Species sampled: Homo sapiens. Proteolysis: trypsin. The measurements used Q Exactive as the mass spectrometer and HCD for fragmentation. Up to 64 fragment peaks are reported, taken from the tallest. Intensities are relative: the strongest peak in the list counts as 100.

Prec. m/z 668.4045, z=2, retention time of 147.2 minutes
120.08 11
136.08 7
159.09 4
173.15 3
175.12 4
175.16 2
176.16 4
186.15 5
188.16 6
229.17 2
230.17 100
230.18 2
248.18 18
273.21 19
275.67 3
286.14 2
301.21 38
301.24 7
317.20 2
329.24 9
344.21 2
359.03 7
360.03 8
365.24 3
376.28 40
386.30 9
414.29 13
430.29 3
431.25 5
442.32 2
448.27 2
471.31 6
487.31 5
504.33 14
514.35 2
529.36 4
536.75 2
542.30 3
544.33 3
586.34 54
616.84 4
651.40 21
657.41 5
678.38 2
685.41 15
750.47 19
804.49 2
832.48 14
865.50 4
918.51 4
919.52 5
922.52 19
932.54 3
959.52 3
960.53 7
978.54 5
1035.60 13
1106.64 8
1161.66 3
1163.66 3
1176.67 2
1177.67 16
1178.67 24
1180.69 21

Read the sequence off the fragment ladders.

Precursor m/z = 668.4045, charge = 2+, neutral mass = 1334.794 Da.

In the y series, reading runs from the C-terminus and begins at water plus a proton (19.018):
y1 376.28: +357.26 = K(+229.16)
y2 504.33: +128.05 = Q
y3 651.40: +147.07 = F
y4 750.47: +99.07 = V
y5 865.50: +115.03 = D
y6 922.52: +57.02 = G
y7 1035.60: +113.08 = L/I
From the last y ion up to MH+: 300.20 = A with the terminal +229.16

Reading the b ions from the N-terminus, with a proton (1.007) as the start:
b1 301.21: +300.20 = A with the terminal +229.16
b2 414.29: +113.08 = L/I
b3 471.31: +57.02 = G
b4 586.34: +115.03 = D
b5 685.41: +99.07 = V
b6 832.48: +147.07 = F
b7 960.53: +128.05 = Q
Beyond the last b ion, up to the whole peptide (MH+, less water): 357.26 = K(+229.16)

The match is the peptide [TMT6plex]-AIGDVFQK[TMT6plex]. Its calculated mass is 1334.796 Da. The mass differences alone cannot distinguish L from I.

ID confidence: 99%
Fragment ions: 120.08 -> imm(F) | 230.17 -> intact tag | 273.21 -> a1 | 286.14 -> int(IGD) | 301.21 -> b1 | 376.28 -> y1 | 386.30 -> a2 | 414.29 -> b2 | 471.31 -> b3 | 487.31 -> y2-NH3 | 504.33 -> y2 | 586.34 -> b4 | 651.40 -> y3 | 657.41 -> a5 | 685.41 -> b5 | 750.47 -> y4 | 804.49 -> a6 | 832.48 -> b6 | 865.50 -> y5 | 922.52 -> y6 | 932.54 -> a7 | 960.53 -> b7 | 1035.60 -> y7